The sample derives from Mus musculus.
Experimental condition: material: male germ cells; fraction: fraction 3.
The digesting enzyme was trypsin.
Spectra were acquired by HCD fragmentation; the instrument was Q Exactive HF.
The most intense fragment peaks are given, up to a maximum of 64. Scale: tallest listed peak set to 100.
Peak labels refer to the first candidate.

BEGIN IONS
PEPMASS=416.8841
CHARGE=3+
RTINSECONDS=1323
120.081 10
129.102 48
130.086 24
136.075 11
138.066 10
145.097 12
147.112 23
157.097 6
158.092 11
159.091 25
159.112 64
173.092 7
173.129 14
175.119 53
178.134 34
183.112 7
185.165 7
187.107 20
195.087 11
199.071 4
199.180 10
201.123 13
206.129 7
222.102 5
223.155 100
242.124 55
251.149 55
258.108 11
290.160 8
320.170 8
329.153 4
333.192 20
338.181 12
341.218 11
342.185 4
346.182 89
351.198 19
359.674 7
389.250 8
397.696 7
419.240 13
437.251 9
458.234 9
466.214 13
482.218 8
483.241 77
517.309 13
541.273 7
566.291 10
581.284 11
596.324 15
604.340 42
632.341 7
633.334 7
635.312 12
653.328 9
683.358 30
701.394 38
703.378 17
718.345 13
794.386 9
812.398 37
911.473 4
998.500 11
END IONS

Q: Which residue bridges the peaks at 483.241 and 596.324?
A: The gap amounts to 113.083; the matching residue is leucine or isoleucine (L/I) at residue mass 113.084.

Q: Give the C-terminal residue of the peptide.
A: Arginine, symbol R.

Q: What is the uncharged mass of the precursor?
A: A neutral mass of 1247.630 Da follows from (m/z − 1.00728) × 3.

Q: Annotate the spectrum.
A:
223.155 → a2+
346.182 → y3+
483.241 → y4+
159.112 → SV-CO internal
242.124 → y4++
251.149 → b2+
175.119 → y1+
812.398 → y7+
683.358 → y6+
187.107 → SV internal
596.324 → y5+
173.129 → IS-CO internal
201.123 → IS internal
419.240 → b4-H2O+
466.214 → y4-NH3+
338.181 → b3+
635.312 → b6-H2O+
158.092 → y1-NH3+
195.087 → HG internal
998.500 → y9+
566.291 → b5+
653.328 → b6+
437.251 → b4+
794.386 → y7-H2O+
320.170 → b3-H2O+
183.112 → IS-H2O internal
397.696 → y7-H2O++
329.153 → y3-NH3+
342.185 → y6++
911.473 → y8+

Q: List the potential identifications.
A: HISVESLHGNR (prob. 99%)
Probably co-isolated: MPSQITR/2 at m/z 416.72, with y3+ 389.250, y4+ 517.309, y5+ 604.340, y6+ 701.394